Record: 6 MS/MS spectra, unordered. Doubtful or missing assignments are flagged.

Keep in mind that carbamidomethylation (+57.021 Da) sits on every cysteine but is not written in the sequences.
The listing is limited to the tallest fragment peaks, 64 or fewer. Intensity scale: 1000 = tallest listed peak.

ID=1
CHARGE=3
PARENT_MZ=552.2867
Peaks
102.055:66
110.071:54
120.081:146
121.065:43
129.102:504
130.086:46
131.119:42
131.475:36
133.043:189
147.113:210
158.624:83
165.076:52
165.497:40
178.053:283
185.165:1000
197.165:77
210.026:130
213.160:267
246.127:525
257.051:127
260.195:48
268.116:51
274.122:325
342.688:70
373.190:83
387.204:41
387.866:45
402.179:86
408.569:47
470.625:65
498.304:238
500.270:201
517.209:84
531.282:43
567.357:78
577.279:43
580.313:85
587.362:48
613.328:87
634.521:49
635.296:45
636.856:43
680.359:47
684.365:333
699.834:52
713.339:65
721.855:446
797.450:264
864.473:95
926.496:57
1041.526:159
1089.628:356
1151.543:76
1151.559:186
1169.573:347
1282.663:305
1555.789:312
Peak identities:
102.055	Imm-E
110.071	Imm-H
129.102	y1-H2O
130.086	y1-NH3
133.043	Imm-C(cam)
147.113	y1
185.165	a2
213.160	b2
246.127	int. LC-CO
260.195	y2
274.122	int. LC
342.688	y6^2+
373.190	b3
387.204	int. LCL
402.179	int. CLQ
498.304	y4
517.209	int. CLQD
613.328	y5
684.365	y6
713.339	y12-NH3^2+
721.855	y12^2+
797.450	y7
926.496	y8
1041.526	y9
1151.559	y10-H2O
1169.573	y10
1282.663	y11
1555.789	y13
Sequence: VLCLQDEIADHTLK (confident)
Source protein: Bifunctional protein PutA (putA, P09546) | Taxon: Escherichia coli

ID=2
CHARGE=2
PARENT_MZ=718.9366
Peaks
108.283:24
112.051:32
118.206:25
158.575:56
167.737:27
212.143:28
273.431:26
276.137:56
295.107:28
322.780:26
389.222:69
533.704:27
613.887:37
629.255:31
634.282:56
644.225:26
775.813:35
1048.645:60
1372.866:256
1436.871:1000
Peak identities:
276.137	b2
389.222	b3
1048.645	y9
1436.871	parent
Sequence: M[Oxidation]KIVEVKHPLVK (possible)

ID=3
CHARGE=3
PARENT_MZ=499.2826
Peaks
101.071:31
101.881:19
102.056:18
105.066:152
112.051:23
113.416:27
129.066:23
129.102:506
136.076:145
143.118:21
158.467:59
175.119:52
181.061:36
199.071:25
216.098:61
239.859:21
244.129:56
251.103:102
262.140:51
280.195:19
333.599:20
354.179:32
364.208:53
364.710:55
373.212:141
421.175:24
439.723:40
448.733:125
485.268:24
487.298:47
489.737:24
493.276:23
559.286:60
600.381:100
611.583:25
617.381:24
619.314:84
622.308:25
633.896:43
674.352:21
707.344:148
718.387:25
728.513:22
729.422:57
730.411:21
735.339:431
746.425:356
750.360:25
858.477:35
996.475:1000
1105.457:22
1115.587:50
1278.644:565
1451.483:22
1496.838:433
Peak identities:
101.071	Imm-Q
102.056	Imm-E
175.119	y1
439.723	b8-H2O^2+
448.733	b8^2+
485.268	y8-NH3^2+
487.298	y4
493.276	parent-H2O^3+
600.381	y5
729.422	y6
Sequence: ARPQGEKELAQLR (probable)
Source protein: Oligopeptidase A (prlC, P27298) | Taxon: Escherichia coli

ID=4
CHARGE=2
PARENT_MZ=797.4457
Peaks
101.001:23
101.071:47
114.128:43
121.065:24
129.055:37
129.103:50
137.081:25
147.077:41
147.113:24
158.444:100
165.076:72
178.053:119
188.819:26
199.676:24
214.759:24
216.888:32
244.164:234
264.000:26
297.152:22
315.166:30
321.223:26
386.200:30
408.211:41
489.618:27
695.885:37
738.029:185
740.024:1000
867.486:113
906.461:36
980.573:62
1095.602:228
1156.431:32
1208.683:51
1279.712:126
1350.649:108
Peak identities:
101.071	Imm-Q
129.103	y1-H2O
147.113	y1
297.152	b3-H2O
315.166	b3
386.200	b4
695.885	y12-NH3^2+
867.486	y7
980.573	y8
1095.602	y9
1208.683	y10
1279.712	y11
Sequence: VSQALDILTYTNKK (probable)
Source protein: Large ribosomal subunit protein uL22 (rplV, P61177) | Taxon: Escherichia coli

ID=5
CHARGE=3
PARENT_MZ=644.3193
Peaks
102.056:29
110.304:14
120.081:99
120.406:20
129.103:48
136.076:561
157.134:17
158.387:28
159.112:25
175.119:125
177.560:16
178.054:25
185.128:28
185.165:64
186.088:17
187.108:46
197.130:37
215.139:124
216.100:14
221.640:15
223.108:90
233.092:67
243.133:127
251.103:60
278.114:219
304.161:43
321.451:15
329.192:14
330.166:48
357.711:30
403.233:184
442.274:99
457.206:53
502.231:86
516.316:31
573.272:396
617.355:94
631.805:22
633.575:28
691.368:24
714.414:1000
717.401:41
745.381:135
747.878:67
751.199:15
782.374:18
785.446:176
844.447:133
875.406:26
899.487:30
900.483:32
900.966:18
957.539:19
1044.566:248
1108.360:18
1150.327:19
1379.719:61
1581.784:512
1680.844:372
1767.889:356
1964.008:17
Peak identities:
120.081	Imm-F
136.076	Imm-Y
175.119	y1
216.100	int. GGT
223.108	a2
233.092	b2-H2O
251.103	b2
747.878	y14^2+
1379.719	y13
1581.784	y15
1680.844	y16
1767.889	y17
Sequence: YSVSDMINRGGTFLGSAR (probable)
Source protein: ATP-dependent 6-phosphofructokinase isozyme 1 (pfkA, P0A797) | Taxon: Escherichia coli

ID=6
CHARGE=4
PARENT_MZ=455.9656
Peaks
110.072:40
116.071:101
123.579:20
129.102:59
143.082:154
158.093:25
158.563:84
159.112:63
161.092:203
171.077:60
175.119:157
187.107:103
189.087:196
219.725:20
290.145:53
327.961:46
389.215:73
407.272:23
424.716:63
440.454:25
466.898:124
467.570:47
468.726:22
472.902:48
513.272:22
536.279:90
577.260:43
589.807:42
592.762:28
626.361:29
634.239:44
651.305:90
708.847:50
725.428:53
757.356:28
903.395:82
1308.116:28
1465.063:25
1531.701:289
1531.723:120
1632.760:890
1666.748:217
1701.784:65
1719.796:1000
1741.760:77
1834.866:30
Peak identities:
110.072	Imm-H
158.093	y1-NH3
161.092	a2
171.077	b2-H2O
175.119	y1
189.087	b2
290.145	y2
389.215	y3
472.902	y11^3+
536.279	y4
577.260	b10-NH3^2+
651.305	y5
708.847	y11^2+
757.356	b13-H2O^2+
903.395	y7
1531.701	b13
1531.723	y12
1632.760	y13
1701.784	y14-H2O
1719.796	y14
Sequence: TSTDEQKKHDDFVDR (confident)
Source protein: Serine/threonine kinase YeaG (yeaG, P0ACY5) | Taxon: Escherichia coli

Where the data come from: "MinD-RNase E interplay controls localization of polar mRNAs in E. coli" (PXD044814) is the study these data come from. The sample was sourced from Escherichia coli. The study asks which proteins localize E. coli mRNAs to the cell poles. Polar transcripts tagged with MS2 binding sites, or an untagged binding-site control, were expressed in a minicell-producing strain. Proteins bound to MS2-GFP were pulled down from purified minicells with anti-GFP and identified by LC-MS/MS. enzyme=trypsin. These spectra were measured on Q Exactive Plus. Note that fragments of known charge are reported as if singly charged.